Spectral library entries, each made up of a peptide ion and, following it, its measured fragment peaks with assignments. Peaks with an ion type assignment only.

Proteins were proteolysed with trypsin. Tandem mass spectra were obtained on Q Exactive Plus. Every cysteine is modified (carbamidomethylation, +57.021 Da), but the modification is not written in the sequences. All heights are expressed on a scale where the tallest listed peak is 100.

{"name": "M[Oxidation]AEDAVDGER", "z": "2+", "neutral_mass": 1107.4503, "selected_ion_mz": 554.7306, "peaks": {"761.3401": [100, "y7"],"191.0841": [100, "a2"],"361.1816": [88, "y3"],"890.3803": [81, "y8"],"219.0793": [72, "b2"],"476.2100": [58, "y4"],"646.3118": [58, "y6"],"575.2766": [46, "y5"],"175.1185": [28, "y1"],"961.4227": [27, "y9"],"348.1213": [26, "b3"],"284.1235": [23, "b3-CH4SO"],"155.0807": [19, "b2-CH4SO"],"872.3662": [19, "y8-H2O"],"522.7322": [7, "parent-CH4SO(2+)"],"399.1492": [5, "b4-CH4SO"],"102.0548": [5, "imm E"],"463.1474": [4, "b4"],"187.0704": [4, "internal DA"],"459.1778": [4, "y4-NH3"]}}
Confidence: 0.99